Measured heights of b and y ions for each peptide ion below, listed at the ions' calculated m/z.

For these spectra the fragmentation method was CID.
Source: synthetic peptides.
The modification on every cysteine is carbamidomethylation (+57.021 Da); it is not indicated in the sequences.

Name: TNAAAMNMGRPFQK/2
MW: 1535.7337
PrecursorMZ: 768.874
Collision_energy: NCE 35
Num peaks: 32
275.171 4 y2
287.135 19 b3
358.172 8 b4
422.240 6 y3
429.209 9 b5
432.231 5 y7^2+
489.253 7 y8^2+
509.731 10 b10^2+
519.293 41 y4
554.773 8 y9^2+
558.258 5 b11^2+
560.250 11 b6
590.292 15 y10^2+
625.810 48 y11^2+
631.792 27 b12^2+
661.329 60 y12^2+
674.293 15 b7
675.394 100 y5
718.350 23 y13^2+
732.415 77 y6
805.333 64 b8
862.355 9 b9
863.456 27 y7
977.499 37 y8
1018.456 71 b10
1108.539 49 y9
1115.508 6 b11
1179.576 30 y10
1250.613 41 y11
1262.577 9 b12
1321.650 4 y12
1390.635 34 b13

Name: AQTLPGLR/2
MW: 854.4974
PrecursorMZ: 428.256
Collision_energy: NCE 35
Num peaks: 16
175.119 2 y1
200.103 36 b2
221.642 1 y4^2+
288.203 1 y2
301.151 14 b3
328.708 1 y6^2+
345.224 2 y3
392.737 4 y7^2+
414.235 17 b4
442.277 57 y4
511.287 1 b5
555.361 23 y5
568.309 1 b6
656.409 100 y6
681.393 2 b7
784.468 1 y7

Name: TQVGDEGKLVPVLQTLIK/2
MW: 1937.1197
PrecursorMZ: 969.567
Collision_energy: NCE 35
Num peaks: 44
329.182 1 b3
373.281 4 y3
386.203 1 b4
474.329 4 y4
501.230 5 b5
514.275 1 b10^2+
562.376 1 y10^2+
602.387 4 y5
612.335 5 b12^2+
626.424 1 y11^2+
630.273 3 b6
654.934 1 y12^2+
668.877 5 b13^2+
687.294 2 b7
715.471 6 y6
719.456 4 y13^2+
732.906 3 b14^2+
776.969 3 y14^2+
783.430 5 b15^2+
805.480 10 y15^2+
814.540 3 y7
815.389 8 b8
839.972 4 b16^2+
855.014 27 y16^2+
896.514 7 b17^2+
911.592 100 y8
919.043 5 y17^2+
928.473 20 b9
1010.661 24 y9
1027.542 57 b10
1123.745 34 y10
1124.595 6 b11
1223.663 10 b12
1251.840 6 y11
1308.861 20 y12
1336.747 8 b13
1437.904 14 y13
1464.806 5 b14
1552.931 1 y14
1565.853 3 b15
1609.952 4 y15
1678.937 5 b16
1709.021 3 y16
1792.021 3 b17

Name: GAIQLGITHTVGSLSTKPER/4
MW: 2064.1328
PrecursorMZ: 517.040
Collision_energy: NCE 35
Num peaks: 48
152.584 1 y2^2+
175.119 2 y1
177.108 1 y4^3+
201.111 1 y3^2+
242.150 67 b3
265.158 1 y4^2+
277.496 1 y7^3+
304.162 1 y2
306.507 1 y8^3+
315.682 1 y5^2+
325.514 2 y9^3+
358.536 1 y10^3+
359.198 2 y6^2+
370.208 24 b4
401.214 5 y3
415.740 1 y7^2+
446.256 6 b9^2+
459.256 3 y8^2+
483.293 100 b5
487.767 72 y9^2+
496.780 8 b10^2+
509.283 52 y14^3+
537.301 16 y10^2+
540.314 22 b6
546.314 46 b11^2+
574.825 1 b12^2+
587.825 29 y11^2+
588.000 29 b18^3+
608.671 6 y17^3+
630.357 2 y5
653.398 12 b7
656.354 11 y12^2+
674.883 1 b14^2+
706.878 10 y13^2+
717.389 2 y6
718.399 1 b15^2+
754.446 9 b8
763.420 1 y14^2+
791.931 14 y15^2+
830.473 1 y7
848.473 8 y16^2+
891.505 1 b9
917.505 1 y8
974.527 1 y9
992.552 2 b10
1073.595 1 y10
1174.643 1 y11
1235.674 1 b13

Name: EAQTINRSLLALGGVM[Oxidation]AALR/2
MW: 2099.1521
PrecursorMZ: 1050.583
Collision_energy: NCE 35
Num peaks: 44
329.146 1 b3
359.240 11 y3
430.193 28 b4
430.277 28 y4
543.277 5 b5
544.318 13 y11^2+
577.313 12 y5
599.333 15 b11^2+
644.376 8 y13^2+
676.381 8 y6
684.386 36 b13^2+
712.896 20 b14^2+
722.427 6 y14^2+
733.403 24 y7
762.431 25 b15^2+
779.448 20 y15^2+
790.424 92 y8
813.421 88 b7
871.467 23 b17^2+
886.514 39 y17^2+
900.453 28 b8
903.508 58 y9
906.985 15 b18^2+
950.543 37 y18^2+
963.527 29 b19^2+
974.545 78 y10
1013.537 32 b9
1087.629 36 y11
1126.621 87 b10
1197.659 72 b11
1200.713 28 y12
1287.745 49 y13
1310.743 100 b12
1367.764 46 b13
1424.786 20 b14
1443.846 5 y14
1523.854 46 b15
1557.889 13 y15
1670.889 8 b16
1670.973 8 y16
1741.927 6 b17
1772.021 3 y17
1812.964 11 b18
1926.048 42 b19

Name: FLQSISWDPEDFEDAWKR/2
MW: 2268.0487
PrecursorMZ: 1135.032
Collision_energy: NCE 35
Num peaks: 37
389.218 2 b3
476.250 1 b4
489.293 1 y3
560.330 9 y4
589.334 3 b5
598.273 1 y9^2+
646.799 2 y10^2+
675.357 4 y5
676.366 3 b6
704.312 1 y11^2+
797.352 1 y12^2+
804.400 2 y6
840.868 3 y13^2+
862.446 2 b7
897.410 2 y14^2+
940.926 8 y15^2+
951.468 24 y7
977.473 15 b8
1004.955 2 y16^2+
1047.976 1 b17^2+
1061.497 2 y17^2+
1066.495 5 y8
1074.526 1 b9
1195.538 2 y9
1203.568 1 b10
1292.591 100 y10
1318.595 5 b11
1407.618 21 y11
1465.663 1 b12
1593.697 10 y12
1594.706 6 b13
1680.729 22 y13
1709.733 3 b14
1780.770 1 b15
1793.813 2 y14
1880.845 2 y15
1966.849 1 b16

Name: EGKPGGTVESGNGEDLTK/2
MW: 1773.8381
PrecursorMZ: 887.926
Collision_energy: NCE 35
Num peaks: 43
248.160 1 y2
315.166 2 b3
361.245 12 y3
412.219 2 b4
428.214 1 b9^2+
469.241 1 b5
471.730 1 b10^2+
476.271 10 y4
500.241 1 b11^2+
525.241 1 y10^2+
526.262 1 b6
557.262 1 b12^2+
605.314 2 y5
625.299 1 y12^2+
627.310 3 b7
650.294 1 b14^2+
662.336 8 y6
682.320 1 y14^2+
707.808 1 b15^2+
726.378 4 b8
730.847 37 y15^2+
764.350 2 b16^2+
776.378 4 y7
794.894 22 y16^2+
814.874 6 b17^2+
823.405 49 y17^2+
833.400 11 y8
855.421 13 b9
920.432 32 y9
942.453 2 b10
999.474 2 b11
1049.475 20 y10
1113.517 5 b12
1148.543 11 y11
1170.539 1 b13
1249.591 8 y12
1299.581 9 b14
1306.612 7 y13
1363.634 8 y14
1414.608 13 b15
1460.686 100 y15
1527.692 5 b16
1628.740 5 b17